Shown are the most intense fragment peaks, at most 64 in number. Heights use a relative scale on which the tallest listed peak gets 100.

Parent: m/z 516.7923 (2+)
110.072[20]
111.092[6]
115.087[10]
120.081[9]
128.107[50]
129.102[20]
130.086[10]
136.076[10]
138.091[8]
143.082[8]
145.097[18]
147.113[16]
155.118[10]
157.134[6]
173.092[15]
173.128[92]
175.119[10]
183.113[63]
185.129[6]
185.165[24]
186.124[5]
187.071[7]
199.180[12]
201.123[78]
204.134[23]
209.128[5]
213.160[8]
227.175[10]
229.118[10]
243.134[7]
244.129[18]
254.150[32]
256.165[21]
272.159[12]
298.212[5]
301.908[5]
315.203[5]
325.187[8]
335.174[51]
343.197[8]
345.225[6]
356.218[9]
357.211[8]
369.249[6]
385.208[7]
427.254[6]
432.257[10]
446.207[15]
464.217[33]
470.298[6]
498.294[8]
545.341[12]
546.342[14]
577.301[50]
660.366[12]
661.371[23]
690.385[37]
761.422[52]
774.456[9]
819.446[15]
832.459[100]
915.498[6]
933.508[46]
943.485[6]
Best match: VTAALLEMGK
P(correct): 0.99
Modified residues: none
Elemental formula: C45H81N11O14S
Calculated mass: 1031.5685 Da
Precursor mass error: +1.5 ppm
Share of listed intensity explained: 75%
Protein: Alpha-2-macroglobulin-like protein 1 (A2ML1, A8K2U0)
Precursor neutral mass: 1031.570 Da
Stretches of unproven order: none
Explained peaks: 147.11 y_1; 204.13 y_2; 335.17 y_3; 464.22 y_4; 577.30 y_5; 690.39 y_6; 761.42 y_7; 832.46 y_8; 933.51 y_9; 201.12 b_2; 272.16 b_3; 343.20 b_4; 129.10 y_1-H2O; 130.09 y_1-NH3; 186.12 y_2-H2O; 446.21 y_4-H2O; 915.50 y_9-H2O; 183.11 b_2-H2O; 254.15 b_3-H2O; 325.19 b_4-H2O; 173.13 a_2; 315.20 a_4; 115.09 internal-AA-CO; 143.08 internal-AA; 145.10 internal-TA-CO; 157.13 internal-AL-CO; 173.09 internal-TA; 185.13 internal-AL; 199.18 internal-LL-CO; 227.18 internal-LL; 243.13 internal-LE; 244.13 internal-TAA; 256.17 internal-AAL; 298.21 internal-ALL; 356.22 internal-LLE; 357.21 internal-TAAL; 369.25 internal-AALL; 427.25 internal-ALLE

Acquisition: Source species: Homo sapiens. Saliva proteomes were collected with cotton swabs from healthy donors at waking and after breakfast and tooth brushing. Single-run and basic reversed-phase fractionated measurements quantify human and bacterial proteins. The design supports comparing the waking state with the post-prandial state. The sample: material: saliva; clinical group: healthy; fraction: 5. Spectra were acquired by HCD fragmentation.